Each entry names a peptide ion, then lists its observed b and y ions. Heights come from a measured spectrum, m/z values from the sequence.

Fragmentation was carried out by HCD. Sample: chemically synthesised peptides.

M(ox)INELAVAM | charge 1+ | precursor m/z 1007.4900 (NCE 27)
221.095	1	y2
261.127	23	b2
375.170	25	b3
504.212	100	b4
617.296	57	b5
688.333	93	b6
787.402	52	b7
858.439	20	b8

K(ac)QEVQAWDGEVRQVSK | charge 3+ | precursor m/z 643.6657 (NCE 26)
147.113	4	y1
234.145	6	y2
299.171	27	b2
358.724	1	y6 2+
428.214	11	b3
451.756	13	y8 2+
509.270	4	y9 2+
527.282	4	b4
602.309	7	y10 2+
637.828	12	y11 2+
655.341	3	b5
701.857	24	y12 2+
716.441	2	y6
726.378	5	b6
751.392	29	y13 2+
798.892	3	b13 2+
815.913	100	y14 2+
848.426	2	b14 2+
879.942	21	y15 2+
891.942	2	b15 2+
902.505	9	y8
1017.532	8	y9
1027.484	1	b8
1203.612	3	y10
1274.649	2	y11

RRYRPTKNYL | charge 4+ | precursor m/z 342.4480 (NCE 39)
132.102	60	y1
157.108	33	b2 2+
211.463	9	b4 3+
238.640	12	b3 2+
277.496	7	b6 3+
316.691	11	b4 2+
320.195	39	b7 3+
358.209	23	b8 3+
365.217	16	b5 2+
415.741	100	b6 2+
476.273	20	b3
479.788	22	b7 2+
536.810	11	b8 2+
537.303	10	y4

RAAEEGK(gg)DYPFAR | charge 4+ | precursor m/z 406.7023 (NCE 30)
175.119	37	y1
228.146	10	b2
245.642	39	y4 2+
246.156	52	y2
279.138	3	b5 2+
299.183	41	b3
393.224	98	y3
411.195	6	b10 3+
428.225	51	b4
428.717	7	b7 2+
486.231	17	b8 2+
490.277	100	y4
557.268	23	b5
567.762	9	b9 2+
614.289	16	b6
653.341	13	y5
768.367	13	y6
856.427	10	b7
971.454	9	b8